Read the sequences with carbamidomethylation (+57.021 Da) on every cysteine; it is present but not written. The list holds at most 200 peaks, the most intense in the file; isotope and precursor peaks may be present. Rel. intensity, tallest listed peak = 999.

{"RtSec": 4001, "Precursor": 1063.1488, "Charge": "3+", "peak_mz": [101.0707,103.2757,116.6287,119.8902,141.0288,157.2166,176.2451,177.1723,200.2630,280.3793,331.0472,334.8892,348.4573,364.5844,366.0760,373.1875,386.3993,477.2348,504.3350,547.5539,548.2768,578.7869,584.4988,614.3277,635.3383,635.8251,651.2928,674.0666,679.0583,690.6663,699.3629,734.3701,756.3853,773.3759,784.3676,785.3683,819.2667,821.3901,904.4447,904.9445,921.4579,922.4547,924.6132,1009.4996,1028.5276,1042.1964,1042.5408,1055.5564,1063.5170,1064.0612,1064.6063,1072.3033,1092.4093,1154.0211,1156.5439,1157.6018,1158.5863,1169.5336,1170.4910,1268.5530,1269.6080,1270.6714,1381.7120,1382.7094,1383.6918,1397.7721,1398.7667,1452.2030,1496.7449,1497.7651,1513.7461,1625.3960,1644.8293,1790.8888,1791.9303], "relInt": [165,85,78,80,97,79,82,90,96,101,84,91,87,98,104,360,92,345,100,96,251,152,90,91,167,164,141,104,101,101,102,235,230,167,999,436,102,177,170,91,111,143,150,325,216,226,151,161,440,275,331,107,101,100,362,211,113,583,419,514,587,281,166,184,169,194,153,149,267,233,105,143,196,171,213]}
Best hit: SRGPGGNSAPFQLQM(ox)FDIVCSTSWANTDK - 90%
PTMs: oxidation on M15; Chemical formula: C136H207N39O46S2; Theoretical neutral mass: 3186.4499 Da; Precursor mass error: -7.9 ppm; Intensity explained: 30%; From protein: Collagen alpha-1(XIV) chain (COL14A1, Q05707); Species: Homo sapiens
Identified fragments:
imm. Q	101.0707
PFQ internal	373.1875
y4+	477.2348
y5+	548.2768
b12++	578.7869
b13++	635.3383
b14++	699.3629
a9+	756.3853
b9+	784.3676
b9+ iso1	785.3683
y7+	821.3901
y19++	1154.0211
b12+	1156.5439
y11+	1268.5530

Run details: The sample under study is from Homo sapiens. Peptides were produced with trypsin as the protease. Tandem mass spectra were obtained by HCD.